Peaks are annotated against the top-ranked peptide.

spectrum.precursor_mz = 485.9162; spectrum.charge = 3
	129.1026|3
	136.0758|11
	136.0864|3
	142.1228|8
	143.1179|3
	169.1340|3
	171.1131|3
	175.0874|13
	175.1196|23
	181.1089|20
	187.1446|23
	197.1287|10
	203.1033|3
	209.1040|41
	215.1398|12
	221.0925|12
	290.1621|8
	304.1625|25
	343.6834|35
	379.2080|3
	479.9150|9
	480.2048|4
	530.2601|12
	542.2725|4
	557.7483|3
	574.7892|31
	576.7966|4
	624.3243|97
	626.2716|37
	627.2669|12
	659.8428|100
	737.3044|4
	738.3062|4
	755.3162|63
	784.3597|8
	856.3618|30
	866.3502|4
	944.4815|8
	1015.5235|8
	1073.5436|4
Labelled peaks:
- 175.1196: y(1) +R
- 304.1625: y(2) +E
- 530.2601: y(4) +PE
- 343.6834: y(5)++ +R
- 574.7892: y(9)++
- 624.3243: y(10)++ +V
- 659.8428: y(11)++ +A
- 209.1040: b(2) +HA
- 379.2080: b(4) +VA
- 542.2725: b(5) +Y
- 576.7966: b(10)++
- 784.3597: y(6)-NH3
- 290.1621: b(3)-H2O
- 181.1089: a(2)
- 479.9150: precursor-H2O+++
- 143.1179: int(AV-CO)
- 171.1131: int(AV)
- 136.0758: imm(Y)
Call: HAVAYLDRPEER, confident
PTMs: none; Formula: C63H98N20O20; Monoisotopic mass: 1454.7266 Da; Cleavages seen: 9 of 11; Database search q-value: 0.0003; Order not shown by the fragments: L6-D7, P9-E10

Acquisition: Digestion protease: trypsin. Instrument: Q Exactive, HCD.